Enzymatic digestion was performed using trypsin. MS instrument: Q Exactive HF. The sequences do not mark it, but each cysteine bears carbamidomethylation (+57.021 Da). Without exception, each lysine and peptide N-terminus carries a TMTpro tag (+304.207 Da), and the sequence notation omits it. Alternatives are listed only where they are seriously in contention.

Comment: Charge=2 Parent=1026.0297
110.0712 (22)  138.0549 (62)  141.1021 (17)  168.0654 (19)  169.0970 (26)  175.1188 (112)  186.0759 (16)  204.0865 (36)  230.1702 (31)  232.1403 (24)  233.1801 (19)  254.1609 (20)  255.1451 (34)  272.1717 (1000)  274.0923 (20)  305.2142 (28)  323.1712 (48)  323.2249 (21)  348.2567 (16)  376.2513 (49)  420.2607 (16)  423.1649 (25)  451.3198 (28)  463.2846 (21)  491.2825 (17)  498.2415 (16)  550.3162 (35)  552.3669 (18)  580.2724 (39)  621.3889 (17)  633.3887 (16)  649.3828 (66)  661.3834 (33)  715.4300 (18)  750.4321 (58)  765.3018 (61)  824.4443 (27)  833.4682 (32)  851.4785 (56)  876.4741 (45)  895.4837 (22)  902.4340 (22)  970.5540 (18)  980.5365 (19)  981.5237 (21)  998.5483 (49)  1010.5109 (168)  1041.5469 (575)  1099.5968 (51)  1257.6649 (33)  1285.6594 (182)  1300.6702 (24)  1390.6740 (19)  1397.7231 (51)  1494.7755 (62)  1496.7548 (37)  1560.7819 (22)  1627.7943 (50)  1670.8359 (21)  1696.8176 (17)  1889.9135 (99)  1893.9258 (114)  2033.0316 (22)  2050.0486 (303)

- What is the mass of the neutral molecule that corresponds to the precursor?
  2050.045 Da, which is the difference m/z − 1.00728 multiplied by 2.

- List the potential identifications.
  GEGLYADPYGLLHEGR [secure]

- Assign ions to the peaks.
  y1 175.1188 | y2 232.1403 | y4 498.2415 | y9 1041.5469 | y12 1390.6740 | y14 1560.7819 | b2 491.2825 | b4 661.3834 | b5 824.4443 | b6 895.4837 | b7 1010.5109 | a2 463.2846 | a4 633.3887 | immonium H 110.0712 | intact tag 305.2142

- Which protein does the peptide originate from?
  SRC kinase signaling inhibitor 1 (Srcin1, Q9QXY2), residues 427 to 442; the same sequence is also encoded elsewhere (other genes: 1).

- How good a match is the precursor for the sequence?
  The error is +0.2 ppm relative to the theoretical m/z of 1026.0295.

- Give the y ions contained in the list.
  y1, y2, y4, y9, y12 and y14.

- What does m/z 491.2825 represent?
  m/z 491.2825, ion b2, the first 2 residues (GE), charge 1+.